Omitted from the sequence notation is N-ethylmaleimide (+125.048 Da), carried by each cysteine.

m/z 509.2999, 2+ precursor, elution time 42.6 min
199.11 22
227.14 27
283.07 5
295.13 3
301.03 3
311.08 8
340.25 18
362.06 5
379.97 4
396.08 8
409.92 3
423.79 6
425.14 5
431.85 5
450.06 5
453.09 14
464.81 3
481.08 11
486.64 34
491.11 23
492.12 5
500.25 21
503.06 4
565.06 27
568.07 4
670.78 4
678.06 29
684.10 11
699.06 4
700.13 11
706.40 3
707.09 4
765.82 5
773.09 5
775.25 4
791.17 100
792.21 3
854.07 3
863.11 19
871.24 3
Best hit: LILIDSTSR, very high
Calculated mass: 1016.5866 Da
Error: -1.3 ppm
Matched intensity: 61%
Cleavages seen: 4 of 8
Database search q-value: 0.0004
Observed mass: 1016.585 Da
Residues the ladder does not order: S6-R9
Peaks accounted for: y7+ 791.17; y6+ 678.06; y5+ 565.06; b2+ 227.14; a2+ 199.11; precursor-H2O++ 500.25; b3+ 340.25; b4+ 453.09; y7++ 396.08; y5++ 283.07; a4+ 425.14; y7-H2O+ 773.09; y4+ 450.06; b5+ 568.07; y7+ isotope 792.21

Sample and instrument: The protease used was trypsin. How were the spectra acquired? On Orbitrap Fusion Lumos, using CID. MS2 resolution: low (0.5 m/z tolerance).